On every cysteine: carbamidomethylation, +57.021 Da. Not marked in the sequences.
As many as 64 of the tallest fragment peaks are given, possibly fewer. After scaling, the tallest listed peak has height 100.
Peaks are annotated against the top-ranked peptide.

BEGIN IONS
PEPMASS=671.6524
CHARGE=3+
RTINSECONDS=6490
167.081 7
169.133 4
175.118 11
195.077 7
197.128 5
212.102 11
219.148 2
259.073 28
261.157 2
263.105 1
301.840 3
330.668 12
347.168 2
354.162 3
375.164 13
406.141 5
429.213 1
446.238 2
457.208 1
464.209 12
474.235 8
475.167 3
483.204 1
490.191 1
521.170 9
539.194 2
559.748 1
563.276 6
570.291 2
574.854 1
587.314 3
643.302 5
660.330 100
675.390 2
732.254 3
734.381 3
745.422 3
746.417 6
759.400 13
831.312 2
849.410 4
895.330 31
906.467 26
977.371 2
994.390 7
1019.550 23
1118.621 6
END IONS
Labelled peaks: 175.118 is y1 +R | 464.209 is y4 +SSD | 563.276 is y5 +V | 660.330 is y6 +P | 330.668 is y6²⁺ | 759.400 is y7 +V | 906.467 is y8 +F | 1019.550 is y9 +L | 1118.621 is y10 +V | 259.073 is b2 +[-17.0265]-QM[+15.9949] | 406.141 is b3 +F | 521.170 is b4 +D | 895.330 is b7 +PNY | 994.390 is b8 +V | 643.302 is y6-NH3 | 195.077 is b2-CH4SO | 977.371 is b8-NH3 | 169.133 is internal VP-CO | 197.128 is internal VP | 212.102 is internal PN | 261.157 is internal LF | 375.164 is internal PNY | 474.235 is internal PNYV | 490.191 is internal DPNY | 587.314 is internal PNYVL | 734.381 is internal PNYVLF
Top candidate: [-17.0265]-QM[+15.9949]FDPNYVLFVPVSSDR
Confidence: almost certain
Not ruled out: nothing close
Modifications: cyclisation to pyroglutamate on the N-terminus and oxidation on M2 | Elemental formula: C92H133N21O28S | Precursor error: +0.2 ppm | Bonds covered: 11 of 16 | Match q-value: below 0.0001 | From protein: HECT-type E3 ubiquitin transferase (SMACR_06263, A0A8S8ZDN5) | Precursor neutral mass: 2011.935 Da

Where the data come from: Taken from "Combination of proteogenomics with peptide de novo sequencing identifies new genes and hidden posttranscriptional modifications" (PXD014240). The biological source of the sample is Sordaria macrospora. Sample conditions: strain: R19027 (wild type); genotype: wild type; genome: PRJNA391581; material: mycelium; time: 7 days; medium: BMM liquid medium; method: trypsin digestion, pH 8. Protease: trypsin.